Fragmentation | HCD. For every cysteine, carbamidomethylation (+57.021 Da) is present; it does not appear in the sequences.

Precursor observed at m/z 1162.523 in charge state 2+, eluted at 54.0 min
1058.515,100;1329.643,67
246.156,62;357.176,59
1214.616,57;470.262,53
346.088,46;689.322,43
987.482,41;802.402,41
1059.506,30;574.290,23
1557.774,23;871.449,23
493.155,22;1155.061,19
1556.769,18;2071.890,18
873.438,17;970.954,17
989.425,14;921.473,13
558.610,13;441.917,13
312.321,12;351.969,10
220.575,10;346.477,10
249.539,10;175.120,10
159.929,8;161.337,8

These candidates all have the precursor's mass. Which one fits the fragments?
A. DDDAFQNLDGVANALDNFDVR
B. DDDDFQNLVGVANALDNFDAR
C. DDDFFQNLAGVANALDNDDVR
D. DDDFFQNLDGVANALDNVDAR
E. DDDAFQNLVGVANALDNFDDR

Select D (DDDFFQNLDGVANALDNVDAR). Per candidate, the matched b and y ions number 2 for A, 3 for B, 5 for C, 13 for D and 2 for E.

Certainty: very strong, 99%
Fragment ions:
175.120 → y1
246.156 → y2
346.088 → b3
493.155 → b4
574.290 → y5
689.322 → y6
802.402 → y7
873.438 → y8
987.482 → y9
1058.515 → y10
1214.616 → y12
1329.643 → y13
1556.769 → y15
1557.774 → y15 13C